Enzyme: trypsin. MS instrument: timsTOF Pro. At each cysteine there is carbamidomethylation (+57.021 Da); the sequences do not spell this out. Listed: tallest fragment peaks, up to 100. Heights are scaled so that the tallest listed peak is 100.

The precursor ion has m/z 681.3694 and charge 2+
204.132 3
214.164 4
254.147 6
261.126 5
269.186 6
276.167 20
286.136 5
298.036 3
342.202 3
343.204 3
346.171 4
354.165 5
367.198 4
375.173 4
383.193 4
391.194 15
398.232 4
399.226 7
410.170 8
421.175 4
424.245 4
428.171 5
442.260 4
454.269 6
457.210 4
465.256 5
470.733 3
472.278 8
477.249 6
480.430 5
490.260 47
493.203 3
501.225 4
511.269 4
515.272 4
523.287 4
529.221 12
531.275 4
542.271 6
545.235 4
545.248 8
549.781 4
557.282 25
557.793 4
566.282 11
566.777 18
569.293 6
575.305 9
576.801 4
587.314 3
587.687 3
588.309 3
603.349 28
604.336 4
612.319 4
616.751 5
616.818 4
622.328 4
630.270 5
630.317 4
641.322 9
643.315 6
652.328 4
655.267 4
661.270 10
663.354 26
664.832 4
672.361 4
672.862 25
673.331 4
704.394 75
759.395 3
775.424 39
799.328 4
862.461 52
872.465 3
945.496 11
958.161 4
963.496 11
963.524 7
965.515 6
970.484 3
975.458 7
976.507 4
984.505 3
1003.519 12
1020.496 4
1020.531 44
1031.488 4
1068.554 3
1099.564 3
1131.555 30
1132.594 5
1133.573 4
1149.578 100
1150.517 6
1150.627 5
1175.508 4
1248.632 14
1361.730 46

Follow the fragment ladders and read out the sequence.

The uncharged mass of the precursor at m/z 681.3694 (2+) is 1360.724 Da.

Here is the y series, read from the C-terminus and starting from water plus a proton (19.018):
y2 276.167: +257.149 = possibly E + K, or R + T (order not shown)
y3 391.194: +115.027 = D
y4 490.260: +99.066 = V
y5 603.349: +113.089 = L/I
y6 704.394: +101.045 = T
y7 775.424: +71.030 = A
y8 862.461: +87.037 = S
y9 963.524: +101.063 = T
y10 1020.531: +57.007 = G
y11 1149.578: +129.047 = E
y12 1248.632: +99.054 = V
From the last y ion to the whole peptide (MH+): 113.10 = L/I

b series | from N-terminus | start H+ (1.007):
b? 342.202: +341.195 = a gap of unknown composition
b? 399.226: +57.024 = G
b? 587.314: +188.088 = possibly S + T (order not shown)
b? 759.395: +172.081 = possibly A + T (order not shown)
b? 872.465: +113.070 = L/I

From these steps alone: LVEGTSATLVD[257.149 Da]. Any L could be I.

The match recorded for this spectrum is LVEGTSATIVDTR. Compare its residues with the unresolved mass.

The gap of 257.149 is TR, calculated 257.149.
Peptide mass: 1360.720 Da (calculated).

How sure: firm
What each peak is: 276.167 is y2 +TR | 391.194 is y3 +D | 490.260 is y4 +V | 603.349 is y5 +I | 704.394 is y6 +T | 775.424 is y7 +A | 862.461 is y8 +S | 963.524 is y9 +T | 1020.531 is y10 +G | 1149.578 is y11 +E | 1248.632 is y12 +V | 342.202 is b3 +LVE | 399.226 is b4 +G | 587.314 is b6 +TS | 759.395 is b8 +AT | 872.465 is b9 +I | 945.496 is y9-H2O | 1003.519 is y10-NH3 | 1131.555 is y11-H2O | 566.282 is y11-H2O++ | 566.777 is y11-NH3++ | 569.293 is b6-H2O | 1068.554 is b11-H2O | 672.361 is precursor-H2O++ | 672.862 is precursor-NH3++ | 1361.730 is precursor